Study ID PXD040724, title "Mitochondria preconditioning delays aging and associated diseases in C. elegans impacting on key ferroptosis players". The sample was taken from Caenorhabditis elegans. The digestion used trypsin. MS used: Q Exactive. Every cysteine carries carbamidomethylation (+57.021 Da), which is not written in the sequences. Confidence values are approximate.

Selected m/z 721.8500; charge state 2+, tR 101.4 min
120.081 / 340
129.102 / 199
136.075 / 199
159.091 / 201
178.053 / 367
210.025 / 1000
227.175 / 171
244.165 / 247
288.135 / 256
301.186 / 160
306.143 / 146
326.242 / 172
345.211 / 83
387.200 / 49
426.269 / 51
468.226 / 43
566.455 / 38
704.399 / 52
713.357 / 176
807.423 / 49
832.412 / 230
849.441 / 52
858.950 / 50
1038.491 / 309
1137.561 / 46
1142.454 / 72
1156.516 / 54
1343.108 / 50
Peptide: GFTVCADAYLTPK, probability 90%
Theoretical neutral mass: 1441.6912 Da | Precursor mass error: -4.0 ppm | Intensity explained: 40% | Cleavages seen: 5 of 12 | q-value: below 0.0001 | Precursor neutral mass: 1441.685 Da | Stretches of unproven order: G1-T3, C5-A6, D7-L10, P12-K13
Explained peaks:
244.165,y2
345.211,y3
807.423,y7
1038.491,y9
1137.561,y10
306.143,b3
129.102,y1-H2O
288.135,b3-H2O
387.200,b4-H2O
120.081,immonium F
136.075,immonium Y